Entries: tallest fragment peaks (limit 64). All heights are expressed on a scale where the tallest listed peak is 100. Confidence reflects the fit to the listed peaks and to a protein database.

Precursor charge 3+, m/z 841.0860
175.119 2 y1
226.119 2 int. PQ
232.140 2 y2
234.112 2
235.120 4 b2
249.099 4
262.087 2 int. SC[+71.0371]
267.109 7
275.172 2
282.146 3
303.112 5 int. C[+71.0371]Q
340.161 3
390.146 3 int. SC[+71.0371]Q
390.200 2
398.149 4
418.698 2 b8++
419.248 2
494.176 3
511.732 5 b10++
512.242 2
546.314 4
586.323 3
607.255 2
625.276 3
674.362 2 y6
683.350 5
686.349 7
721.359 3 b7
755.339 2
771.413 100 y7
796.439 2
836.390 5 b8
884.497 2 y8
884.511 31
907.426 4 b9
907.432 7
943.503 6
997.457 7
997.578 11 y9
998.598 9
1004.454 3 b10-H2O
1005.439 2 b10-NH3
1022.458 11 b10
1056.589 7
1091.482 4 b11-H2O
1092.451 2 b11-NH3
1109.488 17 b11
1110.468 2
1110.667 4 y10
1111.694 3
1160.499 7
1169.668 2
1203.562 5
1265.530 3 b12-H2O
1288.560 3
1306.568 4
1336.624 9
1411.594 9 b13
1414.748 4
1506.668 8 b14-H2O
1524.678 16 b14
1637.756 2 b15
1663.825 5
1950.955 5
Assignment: HPLASTNDADSC[+71.0371]QLIIPQSQVGR (75%)

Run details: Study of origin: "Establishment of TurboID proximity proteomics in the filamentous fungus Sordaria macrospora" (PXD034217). Sampled organism(s): Sordaria macrospora. The sample: material: mycelium; medium: Sordaria Westergaard's medium with 50 nM biotin and 40 mg/L arginine; time: 4 days growth; treatment: biotin boost 10 µM, 30 min; extract: biotin affinity purification (Strep-Tactin). For digestion, trypsin was used. Data were collected on Q Exactive HF. Where isotope peaks gave a fragment's charge, it was converted to its singly charged m/z.